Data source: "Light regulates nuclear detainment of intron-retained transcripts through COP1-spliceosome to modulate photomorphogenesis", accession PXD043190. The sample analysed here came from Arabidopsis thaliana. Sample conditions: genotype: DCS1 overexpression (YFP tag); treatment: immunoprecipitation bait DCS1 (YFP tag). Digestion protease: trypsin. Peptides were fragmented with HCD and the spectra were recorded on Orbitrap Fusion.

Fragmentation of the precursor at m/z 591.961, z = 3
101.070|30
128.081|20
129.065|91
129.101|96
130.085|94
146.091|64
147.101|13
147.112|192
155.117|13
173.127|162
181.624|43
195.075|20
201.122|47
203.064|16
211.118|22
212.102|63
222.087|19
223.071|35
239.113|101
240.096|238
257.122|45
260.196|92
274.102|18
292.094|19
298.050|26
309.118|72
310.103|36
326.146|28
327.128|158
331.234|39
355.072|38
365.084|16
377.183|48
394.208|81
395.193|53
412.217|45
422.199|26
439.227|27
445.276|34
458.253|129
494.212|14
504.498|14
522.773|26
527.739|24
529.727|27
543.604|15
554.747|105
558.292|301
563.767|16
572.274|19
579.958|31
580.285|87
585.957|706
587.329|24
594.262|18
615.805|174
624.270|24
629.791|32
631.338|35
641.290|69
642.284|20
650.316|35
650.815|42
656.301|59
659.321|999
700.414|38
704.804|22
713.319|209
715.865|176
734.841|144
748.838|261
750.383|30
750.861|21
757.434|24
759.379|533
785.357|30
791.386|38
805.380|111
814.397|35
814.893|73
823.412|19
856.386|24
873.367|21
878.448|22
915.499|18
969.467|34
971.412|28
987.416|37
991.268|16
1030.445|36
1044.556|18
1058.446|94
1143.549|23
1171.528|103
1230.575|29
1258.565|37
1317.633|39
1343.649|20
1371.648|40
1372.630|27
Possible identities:
#1 QQSISDAEQRGENALK | 99%
Modified residues: none | Monoisotopic mass: 1772.8653 Da | Share of listed intensity explained: 69% | Cleavages seen: 13 of 15 | Protein's organism: Homo sapiens | Precursor neutral mass: 1772.861 Da | Specificity: one end was not made by the enzyme | Residues whose order the peaks leave open: Q9-R10, G11-E12
Annotation:
659.321: y12++
585.957: precursor-H2O+++
759.379: y14++
558.292: y10++
748.838: b14-H2O++
240.096: b2-NH3+
147.112: y1+
715.865: y13++
615.805: y11++
173.127: int(SI-CO)
327.128: b3-NH3+
458.253: y8++
805.380: b15-H2O++
239.113: b2-H2O+
129.101: y1-H2O+
130.085: y1-NH3+
260.196: y2+
814.893: y15-NH3++
641.290: b6-H2O+
656.301: b12-H2O++
201.122: int(SI)
257.122: b2+
650.815: y12-NH3++
1317.633: y12+
331.234: y3+
631.338: y6+
650.316: y12-H2O++
445.276: y4+
101.070: a1+
750.383: y14-H2O++
326.146: b3-H2O+
439.227: b4-H2O+
522.773: y9++
1143.549: b10+
750.861: y14-NH3++
572.274: b10++
823.412: y15++
915.499: y8+
274.102: int(SDA)
203.064: int(SD)
563.767: b10-NH3++